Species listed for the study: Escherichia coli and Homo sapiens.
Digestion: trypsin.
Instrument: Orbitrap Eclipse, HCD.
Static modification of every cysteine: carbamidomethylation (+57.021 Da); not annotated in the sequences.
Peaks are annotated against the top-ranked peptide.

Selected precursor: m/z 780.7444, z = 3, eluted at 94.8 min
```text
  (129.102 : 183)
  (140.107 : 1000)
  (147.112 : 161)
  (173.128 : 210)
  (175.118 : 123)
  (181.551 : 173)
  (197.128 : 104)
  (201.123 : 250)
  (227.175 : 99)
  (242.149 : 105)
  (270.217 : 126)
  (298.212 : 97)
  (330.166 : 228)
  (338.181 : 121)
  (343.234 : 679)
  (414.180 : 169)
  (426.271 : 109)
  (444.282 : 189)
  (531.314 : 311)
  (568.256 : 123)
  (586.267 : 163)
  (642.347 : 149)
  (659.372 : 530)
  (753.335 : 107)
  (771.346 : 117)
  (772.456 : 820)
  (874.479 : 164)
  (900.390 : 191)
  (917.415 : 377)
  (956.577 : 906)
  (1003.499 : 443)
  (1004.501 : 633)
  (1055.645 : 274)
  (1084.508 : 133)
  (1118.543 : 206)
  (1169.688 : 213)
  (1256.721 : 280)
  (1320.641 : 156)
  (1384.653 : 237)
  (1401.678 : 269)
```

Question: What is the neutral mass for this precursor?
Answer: Applying (m/z − 1.00728) × 3 yields 2339.211 Da.

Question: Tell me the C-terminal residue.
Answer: The residue is lysine (K).

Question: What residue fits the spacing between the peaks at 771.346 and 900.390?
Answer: Peak-to-peak difference 129.044; matches glutamate (E), residue mass 129.043.

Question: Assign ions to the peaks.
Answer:
mz,ion
147.112,y1+ +K
343.234,y3+ +PV
444.282,y4+ +T
531.314,y5+ +S
659.372,y6+ +Q
772.456,y7+ +I
956.577,y8+ +K(+56.03)
1055.645,y9+ +V
1169.688,y10+ +N
1256.721,y11+ +S
414.180,b5+
586.267,b7+ +TA
771.346,b10+ +GGA
900.390,b11+ +E
1084.508,b12+ +K(+56.03)
1384.653,b15+ +SNV
129.102,y1-H2O+
426.271,y4-H2O+
642.347,y6-NH3+
568.256,b7-H2O+
753.335,b10-H2O+
197.128,PV internal
242.149,IQ internal
270.217,K(+56.03)I-CO internal
298.212,K(+56.03)I internal

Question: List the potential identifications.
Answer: MGPGATAGGAEK(+56.03)SNVK(+56.03)IQSTPVK [high]